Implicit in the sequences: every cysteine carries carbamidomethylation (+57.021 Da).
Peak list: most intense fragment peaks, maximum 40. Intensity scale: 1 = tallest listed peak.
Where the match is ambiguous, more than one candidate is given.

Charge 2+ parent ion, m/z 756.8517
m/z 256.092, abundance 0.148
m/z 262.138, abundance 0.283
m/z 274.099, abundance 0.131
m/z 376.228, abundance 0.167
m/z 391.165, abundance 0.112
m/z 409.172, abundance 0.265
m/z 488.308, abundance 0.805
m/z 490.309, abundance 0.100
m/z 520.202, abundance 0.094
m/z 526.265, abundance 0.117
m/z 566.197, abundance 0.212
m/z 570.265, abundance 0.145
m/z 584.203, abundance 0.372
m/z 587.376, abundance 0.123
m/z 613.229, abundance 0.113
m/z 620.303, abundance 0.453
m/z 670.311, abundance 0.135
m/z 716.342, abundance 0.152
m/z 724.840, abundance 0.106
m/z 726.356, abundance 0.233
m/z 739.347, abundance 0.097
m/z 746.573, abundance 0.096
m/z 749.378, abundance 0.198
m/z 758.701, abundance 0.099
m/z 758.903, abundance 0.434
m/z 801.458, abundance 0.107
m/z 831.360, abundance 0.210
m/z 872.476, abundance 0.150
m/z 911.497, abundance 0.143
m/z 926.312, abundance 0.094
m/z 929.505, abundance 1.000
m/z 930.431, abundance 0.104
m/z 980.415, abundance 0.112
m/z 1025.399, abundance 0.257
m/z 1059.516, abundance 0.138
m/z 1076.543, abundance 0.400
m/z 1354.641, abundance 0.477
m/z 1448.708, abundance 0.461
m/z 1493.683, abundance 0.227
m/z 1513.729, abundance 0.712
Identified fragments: 262.138: y2 +DK | 488.308: y4 +LL | 587.376: y5 +V | 872.476: y8 +NGN | 929.505: y9 +G | 1076.543: y10 +M(ox) | 620.303: y11 2+ +Y | 1354.641: y12 +D | 274.099: b3 +ASD | 584.203: b5 +YM(ox) | 926.312: b9 | 1025.399: b10 +V | 911.497: y9-H2O | 1059.516: y10-NH3 | 256.092: b3-H2O | 520.202: b5-CH4SO | 566.197: b5-H2O
Candidate: ASDYM(ox)GNGNVLLDK
Confidence in the match: high
Formula: C63H101N17O24S | Precursor mass error: -2.5 ppm | Intensity explained: 54% | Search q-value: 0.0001 | Protein match: D-cysteine desulfhydrase (CCNA_02112, A0A0H3CB47) | Species: Caulobacter vibrioides | Measured neutral mass: 1511.689 Da

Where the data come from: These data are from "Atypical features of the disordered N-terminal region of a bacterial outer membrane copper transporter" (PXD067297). Origin (species): Caulobacter vibrioides NA1000. Sample conditions: strain: NA1000; medium: PYE. Digestion: trypsin. Instrument = timsTOF Pro.